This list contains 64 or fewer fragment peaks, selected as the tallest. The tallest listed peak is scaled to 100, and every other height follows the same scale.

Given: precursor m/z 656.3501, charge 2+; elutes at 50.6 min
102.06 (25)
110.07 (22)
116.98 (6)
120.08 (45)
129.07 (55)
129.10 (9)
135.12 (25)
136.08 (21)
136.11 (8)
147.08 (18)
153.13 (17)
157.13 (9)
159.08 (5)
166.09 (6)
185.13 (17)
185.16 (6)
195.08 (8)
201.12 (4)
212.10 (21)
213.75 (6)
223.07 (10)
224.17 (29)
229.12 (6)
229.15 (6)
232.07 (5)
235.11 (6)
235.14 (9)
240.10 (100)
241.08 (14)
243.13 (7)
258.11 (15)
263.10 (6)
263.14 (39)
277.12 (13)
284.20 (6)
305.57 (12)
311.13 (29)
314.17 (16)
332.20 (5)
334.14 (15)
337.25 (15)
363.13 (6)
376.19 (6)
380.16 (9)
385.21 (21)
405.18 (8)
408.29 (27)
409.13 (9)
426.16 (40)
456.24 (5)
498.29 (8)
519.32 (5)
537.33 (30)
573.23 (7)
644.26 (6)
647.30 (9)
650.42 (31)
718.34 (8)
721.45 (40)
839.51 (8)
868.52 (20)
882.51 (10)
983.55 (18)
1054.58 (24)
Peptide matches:
  EQADFAIEALAK(+6): 75%
  EQADFALEALAK(+6): 20%
Fragment annotation for the leading candidate:
  102.06 a1
  120.08 imm. F
  135.12 y1-H2O
  136.11 y1-NH3
  153.13 y1
  157.13 internal-AI-CO
  185.13 internal-AI
  224.17 y2
  235.11 internal-DF-CO
  240.10 b2-H2O
  241.08 b2-NH3
  243.13 internal-IE
  258.11 b2
  263.10 internal-DF
  311.13 b3-H2O
  314.17 internal-AIE
  332.20 internal-FAI
  334.14 internal-ADF
  337.25 y3
  385.21 internal-AIEA
  405.18 internal-ADFA
  408.29 y4
  426.16 b4-H2O
  519.32 y5-H2O
  537.33 y5
  573.23 b5-H2O
  644.26 b6-H2O
  650.42 y6
  721.45 y7
  868.52 y8
  983.55 y9
  1054.58 y10

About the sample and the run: Derived from Mus musculus. Sample details: treatment: pulsed SILAC heavy lysine diet. Protein cleavage by trypsin. Fragmentation mode: HCD.